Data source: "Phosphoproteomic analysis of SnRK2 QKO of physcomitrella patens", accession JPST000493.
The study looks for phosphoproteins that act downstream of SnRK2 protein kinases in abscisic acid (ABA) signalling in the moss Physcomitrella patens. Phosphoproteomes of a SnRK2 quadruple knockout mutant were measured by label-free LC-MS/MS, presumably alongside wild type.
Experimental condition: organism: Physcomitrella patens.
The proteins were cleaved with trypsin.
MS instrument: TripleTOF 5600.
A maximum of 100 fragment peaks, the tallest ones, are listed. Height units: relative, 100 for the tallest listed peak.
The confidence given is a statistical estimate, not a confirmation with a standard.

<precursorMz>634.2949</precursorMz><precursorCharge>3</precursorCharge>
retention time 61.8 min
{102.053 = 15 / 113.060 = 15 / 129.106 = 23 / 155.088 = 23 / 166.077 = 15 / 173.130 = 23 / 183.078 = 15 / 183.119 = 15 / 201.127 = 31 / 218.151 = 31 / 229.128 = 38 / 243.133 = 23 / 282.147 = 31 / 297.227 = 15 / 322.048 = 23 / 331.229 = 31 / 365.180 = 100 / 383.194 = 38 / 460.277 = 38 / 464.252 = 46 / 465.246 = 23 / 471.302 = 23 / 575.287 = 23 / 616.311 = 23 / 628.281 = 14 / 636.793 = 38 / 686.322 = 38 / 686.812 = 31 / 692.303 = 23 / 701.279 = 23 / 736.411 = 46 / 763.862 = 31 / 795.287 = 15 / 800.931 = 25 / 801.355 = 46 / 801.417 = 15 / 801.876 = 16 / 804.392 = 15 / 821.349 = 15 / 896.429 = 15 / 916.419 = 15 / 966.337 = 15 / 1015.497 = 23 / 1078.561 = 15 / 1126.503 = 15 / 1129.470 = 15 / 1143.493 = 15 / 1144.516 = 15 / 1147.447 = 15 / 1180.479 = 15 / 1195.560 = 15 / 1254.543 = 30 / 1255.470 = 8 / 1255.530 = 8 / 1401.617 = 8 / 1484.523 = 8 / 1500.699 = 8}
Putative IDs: {"EAVTVEQC[+305.0682]YIELAK": "probable"}
Modifications: glutathionylation on C8
Elemental formula: C80H129N19O30S2
Intensity explained: 37%
Cleavages seen: 9 of 13
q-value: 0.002
Neutral mass: 1899.863 Da
Matched peaks: [(102.053, "a1+"), (183.078, "b2-H2O+"), (201.127, "y2-NH3+"), (218.151, "y2+"), (282.147, "b3-H2O+"), (331.229, "y3+"), (383.194, "b4-H2O+"), (460.277, "y4+"), (628.281, "precursor-H2O+++"), (636.793, "y8++"), (692.303, "y9-H2O++"), (736.411, "y6+"), (801.355, "y11++"), (1126.503, "y7-H2O+"), (1144.516, "y7+"), (1147.447, "b8-H2O+"), (1254.543, "y8-H2O+"), (1255.530, "y8-NH3+"), (1401.617, "y9+"), (1500.699, "y10+")]